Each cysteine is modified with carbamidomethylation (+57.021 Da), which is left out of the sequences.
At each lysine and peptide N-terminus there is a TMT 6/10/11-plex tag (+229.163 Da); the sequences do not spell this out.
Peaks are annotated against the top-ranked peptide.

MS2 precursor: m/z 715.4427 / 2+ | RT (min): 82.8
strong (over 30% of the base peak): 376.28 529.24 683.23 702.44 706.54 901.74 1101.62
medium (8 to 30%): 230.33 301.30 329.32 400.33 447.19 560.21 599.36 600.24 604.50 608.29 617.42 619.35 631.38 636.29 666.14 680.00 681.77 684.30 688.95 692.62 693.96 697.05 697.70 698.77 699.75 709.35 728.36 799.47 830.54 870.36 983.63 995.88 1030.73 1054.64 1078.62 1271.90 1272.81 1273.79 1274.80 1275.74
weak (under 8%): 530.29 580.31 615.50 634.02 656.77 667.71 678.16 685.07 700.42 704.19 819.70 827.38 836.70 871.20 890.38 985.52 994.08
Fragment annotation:
| m/z | ion |
|---|---|
| 376.28 | y1 |
| 447.19 | y2 |
| 560.21 | y3 |
| 631.38 | y4 |
| 702.44 | y5 |
| 830.54 | y6 |
| 901.74 | y7 |
| 1030.73 | y8 |
| 1101.62 | y9 |
| 329.32 | b1 |
| 400.33 | b2 |
| 529.24 | b3 |
| 600.24 | b4 |
| 728.36 | b5 |
| 799.47 | b6 |
| 870.36 | b7 |
| 983.63 | b8 |
| 1054.64 | b9 |
| 301.30 | a1 |
| 700.42 | a5 |
| 706.54 | prec-H2O^2 |
| 530.29 | b3 13C |
| 871.20 | b7 13C |
Best match: VAEAQAALAK (almost certain)
Modified residues: only the fixed ones | Theoretical neutral mass: 1428.8706 Da | Precursor mass error: +0.2 ppm | Intensity explained: 49% | Bond coverage: 9 of 9 | From protein: Uncharacterized protein (PAPYR_629, A0ABQ8UZ27) | Protein positions: 1813-1822 | Protein's organism: Paratrimastix pyriformis | Observed mass: 1428.871 Da

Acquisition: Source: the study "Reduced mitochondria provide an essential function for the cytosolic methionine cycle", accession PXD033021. Derived from Paratrimastix pyriformis. Conditions of this sample: material: cells; tmt channels: differential centrifugation subcellular fractions (LOPIT). Proteolysis was carried out with trypsin. Instrument = Orbitrap Fusion; fragmentation = CID. Low-resolution MS/MS; allow 0.5 m/z on fragment masses.